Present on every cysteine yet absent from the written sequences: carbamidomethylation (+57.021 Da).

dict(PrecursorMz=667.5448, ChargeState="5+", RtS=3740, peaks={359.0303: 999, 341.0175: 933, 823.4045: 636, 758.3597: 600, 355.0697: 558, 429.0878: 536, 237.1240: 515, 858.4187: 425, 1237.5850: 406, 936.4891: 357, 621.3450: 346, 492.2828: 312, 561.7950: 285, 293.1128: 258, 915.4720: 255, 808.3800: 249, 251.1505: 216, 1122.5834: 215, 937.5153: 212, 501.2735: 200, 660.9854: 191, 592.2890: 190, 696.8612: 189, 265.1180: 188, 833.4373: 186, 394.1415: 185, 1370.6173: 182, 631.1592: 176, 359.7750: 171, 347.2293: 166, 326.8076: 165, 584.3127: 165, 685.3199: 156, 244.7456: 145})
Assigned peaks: 347.2293 = y3; 621.3450 = y5; 823.4045 = y7; 936.4891 = y8; 1122.5834 = y9; 561.7950 = y9^2+; 1237.5850 = y10; 758.3597 = y12^2+; 858.4187 = y14^2+; 265.1180 = b2; 492.2828 = b4; 501.2735 = b9^2+; 696.8612 = b12^2+; 237.1240 = a2; 251.1505 = internal-HL; 293.1128 = internal-YE; 394.1415 = internal-FMD
Proposed peptide: TYKVPLNGQVYELLTVFMDWISDHHLSK (0.90)
Modified residues: none; Calculated monoisotopic mass: 3332.6904 Da; Bond coverage: 12 of 27; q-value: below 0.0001; Residues the ladder does not order: T1-Y2, K3-V4, P5-Q9, V10-E12, T15-V16, F17-M18, S22-D23, L26-K28

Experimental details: The sample was sourced from Homo sapiens. Experimental condition: strain: HEK293T; material: cells; genotype: overexpression of GFP-USF2; treatment: GFP-Trap pull-down (bait GFP-USF2); extract: GFP-Trap eluate. Digestion enzyme: trypsin. Fragmentation: HCD; instrument: Orbitrap Exploris 240.